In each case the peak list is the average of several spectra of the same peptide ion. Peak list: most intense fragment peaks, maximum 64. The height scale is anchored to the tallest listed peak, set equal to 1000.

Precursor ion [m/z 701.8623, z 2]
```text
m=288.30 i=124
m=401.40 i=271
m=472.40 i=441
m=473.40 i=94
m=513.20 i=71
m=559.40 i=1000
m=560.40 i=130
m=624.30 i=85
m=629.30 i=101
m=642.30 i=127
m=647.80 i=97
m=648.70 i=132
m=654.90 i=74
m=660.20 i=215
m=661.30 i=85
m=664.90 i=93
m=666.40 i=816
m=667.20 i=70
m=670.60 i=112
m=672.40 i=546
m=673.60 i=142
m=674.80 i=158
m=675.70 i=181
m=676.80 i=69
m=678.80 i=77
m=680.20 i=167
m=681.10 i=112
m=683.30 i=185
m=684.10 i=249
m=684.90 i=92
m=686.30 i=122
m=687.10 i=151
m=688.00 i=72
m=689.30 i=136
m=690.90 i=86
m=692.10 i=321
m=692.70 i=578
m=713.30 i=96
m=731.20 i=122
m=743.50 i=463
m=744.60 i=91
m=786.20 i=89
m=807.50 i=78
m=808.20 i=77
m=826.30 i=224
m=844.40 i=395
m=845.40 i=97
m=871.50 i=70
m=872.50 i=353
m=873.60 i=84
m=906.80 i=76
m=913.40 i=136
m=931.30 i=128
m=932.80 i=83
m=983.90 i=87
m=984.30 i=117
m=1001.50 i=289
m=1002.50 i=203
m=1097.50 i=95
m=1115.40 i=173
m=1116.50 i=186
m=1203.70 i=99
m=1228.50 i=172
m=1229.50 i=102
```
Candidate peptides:
- AGASDEEALSALIR - very high, 99%
Formula: C58H99N17O23
Monoisotopic mass: 1401.7100 Da
Matched intensity: 68%
Cleavages seen: 12 of 13
From protein: Uncharacterized J domain-containing protein SPAC1071.09c (SPAC1071.09c, Q9UTQ5)
Position in protein: 207-220
Labelled peaks: 288.30 y2; 401.40 y3; 472.40 y4; 473.40 y4 13C; 513.20 b6-H2O; 559.40 y5; 560.40 y5 13C; 642.30 b7-H2O; 660.20 b7; 661.30 b7 13C; 666.40 y13 2+; 672.40 y6; 673.60 y6 13C; 692.70 p-H2O 2+; 713.30 b8-H2O; 731.20 b8; 743.50 y7; 744.60 y7 13C; 826.30 b9-H2O; 844.40 b9; 845.40 b9 13C; 872.50 y8; 873.60 y8 13C; 913.40 b10-H2O; 931.30 b10; 1001.50 y9; 1097.50 b12-H2O; 1115.40 b12; 1116.50 y10; 1203.70 y11; 1228.50 b13; 1229.50 b13 13C

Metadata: This sample is of Schizosaccharomyces pombe origin. The fragmentation method was CID. Fragments were measured at unit resolution, so match them within 0.5 m/z.